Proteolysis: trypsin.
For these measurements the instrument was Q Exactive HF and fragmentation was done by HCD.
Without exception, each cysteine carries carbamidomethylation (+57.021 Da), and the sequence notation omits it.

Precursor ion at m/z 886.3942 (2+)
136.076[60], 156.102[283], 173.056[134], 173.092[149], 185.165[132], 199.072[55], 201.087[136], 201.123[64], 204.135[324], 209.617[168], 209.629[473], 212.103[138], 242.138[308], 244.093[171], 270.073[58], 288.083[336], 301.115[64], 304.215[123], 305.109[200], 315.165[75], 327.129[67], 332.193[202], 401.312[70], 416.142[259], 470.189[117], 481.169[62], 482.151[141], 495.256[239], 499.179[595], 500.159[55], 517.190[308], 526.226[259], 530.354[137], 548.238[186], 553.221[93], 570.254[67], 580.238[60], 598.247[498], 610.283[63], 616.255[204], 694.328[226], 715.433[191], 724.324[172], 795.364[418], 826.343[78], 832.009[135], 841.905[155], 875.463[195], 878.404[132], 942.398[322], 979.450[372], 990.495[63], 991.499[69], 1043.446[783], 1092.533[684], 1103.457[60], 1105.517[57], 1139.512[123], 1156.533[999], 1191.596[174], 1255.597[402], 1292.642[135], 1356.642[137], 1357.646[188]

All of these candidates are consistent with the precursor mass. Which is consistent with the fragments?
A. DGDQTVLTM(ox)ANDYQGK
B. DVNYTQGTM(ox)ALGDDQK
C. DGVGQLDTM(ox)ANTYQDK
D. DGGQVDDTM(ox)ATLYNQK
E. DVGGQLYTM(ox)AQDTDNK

Pick A, DGDQTVLTM(ox)ANDYQGK. Looking at matched b and y ions, we get 16 for A, 0 for B, 1 for C, 1 for D and 0 for E.

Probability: 99%
Peak assignments:
- 204.135: y2 +GK
- 332.193: y3 +Q
- 495.256: y4 +Y
- 610.283: y5 +D
- 724.324: y6 +N
- 795.364: y7 +A
- 942.398: y8 +M(ox)
- 1043.446: y9 +T
- 1156.533: y10 +L
- 1255.597: y11 +V
- 1356.642: y12 +T
- 173.056: b2 +DG
- 288.083: b3 +D
- 416.142: b4 +Q
- 517.190: b5 +T
- 616.255: b6 +V
- 315.165: y3-NH3
- 878.404: y8-CH4SO
- 979.450: y9-CH4SO
- 1092.533: y10-CH4SO
- 1139.512: y10-NH3
- 570.254: y10-NH3^2
- 1191.596: y11-CH4SO
- 1292.642: y12-CH4SO
- 270.073: b3-H2O
- 499.179: b5-H2O
- 500.159: b5-NH3
- 598.247: b6-H2O
- 201.123: TV internal
- 244.093: DQ internal
- 301.115: GDQ internal
- 136.076: immonium Y
- 1357.646: y12 13C